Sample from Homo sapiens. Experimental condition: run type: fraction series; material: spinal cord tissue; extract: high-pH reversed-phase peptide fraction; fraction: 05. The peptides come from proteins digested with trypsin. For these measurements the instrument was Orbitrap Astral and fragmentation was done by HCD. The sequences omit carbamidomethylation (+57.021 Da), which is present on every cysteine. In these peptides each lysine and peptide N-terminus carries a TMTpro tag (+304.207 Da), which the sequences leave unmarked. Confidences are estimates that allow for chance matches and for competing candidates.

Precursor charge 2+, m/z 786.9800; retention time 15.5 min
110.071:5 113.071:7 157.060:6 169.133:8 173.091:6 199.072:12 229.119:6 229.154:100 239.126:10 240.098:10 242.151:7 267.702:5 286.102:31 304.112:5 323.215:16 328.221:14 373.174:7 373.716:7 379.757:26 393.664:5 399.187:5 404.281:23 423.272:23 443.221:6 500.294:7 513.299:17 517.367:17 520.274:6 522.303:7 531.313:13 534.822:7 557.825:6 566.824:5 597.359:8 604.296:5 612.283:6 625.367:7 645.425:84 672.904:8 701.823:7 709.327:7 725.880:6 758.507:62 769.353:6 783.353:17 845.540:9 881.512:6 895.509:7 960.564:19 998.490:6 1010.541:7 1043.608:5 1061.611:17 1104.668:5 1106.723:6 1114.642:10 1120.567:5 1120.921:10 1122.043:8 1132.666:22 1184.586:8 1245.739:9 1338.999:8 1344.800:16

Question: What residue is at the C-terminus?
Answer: The residue is leucine or isoleucine (L/I).

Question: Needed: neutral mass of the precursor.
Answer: 1571.945 Da, calculated as (m/z − 1.00728) × 2.

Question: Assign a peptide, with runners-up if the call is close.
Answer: VLQLSDTAIVPI - near certain

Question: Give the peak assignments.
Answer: 173.091 is int(TA), 229.154 is y2, 242.151 is int(LQ), 286.102 is int(SDT-H2O), 304.112 is int(SDT), 328.221 is y3, 404.281 is b1, 517.367 is b2, 645.425 is b3, 758.507 is b4, 845.540 is b5, 960.564 is b6, 1043.608 is b7-H2O, 1061.611 is b7, 1114.642 is b8-H2O, 1245.739 is b9, 1344.800 is b10